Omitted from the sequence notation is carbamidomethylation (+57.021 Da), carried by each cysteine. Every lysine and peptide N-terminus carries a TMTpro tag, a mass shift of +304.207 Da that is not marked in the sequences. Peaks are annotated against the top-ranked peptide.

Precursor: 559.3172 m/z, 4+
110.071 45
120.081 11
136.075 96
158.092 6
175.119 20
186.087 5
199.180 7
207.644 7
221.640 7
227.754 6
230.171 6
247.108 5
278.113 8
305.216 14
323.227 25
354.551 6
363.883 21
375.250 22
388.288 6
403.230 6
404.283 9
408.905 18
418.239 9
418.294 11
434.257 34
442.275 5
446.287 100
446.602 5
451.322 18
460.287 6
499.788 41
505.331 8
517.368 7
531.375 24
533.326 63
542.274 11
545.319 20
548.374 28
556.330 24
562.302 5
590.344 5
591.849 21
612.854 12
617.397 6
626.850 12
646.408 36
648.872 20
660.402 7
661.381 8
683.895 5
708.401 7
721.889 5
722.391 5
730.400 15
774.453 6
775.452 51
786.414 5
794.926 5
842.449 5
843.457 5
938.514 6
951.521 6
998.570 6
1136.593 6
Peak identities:
* 175.119 = y1
* 998.570 = y6
* 499.788 = y6²⁺
* 556.330 = y7²⁺
* 591.849 = y8²⁺
* 648.872 = y9²⁺
* 730.400 = y10²⁺
* 794.926 = y11²⁺
* 434.257 = b1
* 533.326 = b2
* 646.408 = b3
* 775.452 = b4
* 938.514 = b5
* 158.092 = y1-NH3
* 721.889 = y10-NH3²⁺
* 786.414 = y11-NH3²⁺
* 505.331 = a2
* 186.087 = internal-NA
* 278.113 = internal-YN
* 136.075 = Y immonium
* 305.216 = tag ion
* 722.391 = y10-NH3²⁺ M+1
Top hit: EVLEYNAIGGKYNR
Confidence in the match: 0.99
Modified residues: only the fixed ones; Elemental formula: C88[13C]14H162N22[15N]4O29; Bonds covered: 9 of 13; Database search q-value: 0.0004; Protein: Farnesyl pyrophosphate synthase (FDPS, P14324); Protein positions: 113-126; Species: Homo sapiens; Measured neutral mass: 2233.240 Da; Order not shown by the fragments: G9-N13

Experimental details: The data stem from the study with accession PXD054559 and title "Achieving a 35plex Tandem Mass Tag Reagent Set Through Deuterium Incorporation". Derived from Homo sapiens. Sample conditions: material: cells. The proteins had been digested by trypsin. Frag. method: HCD.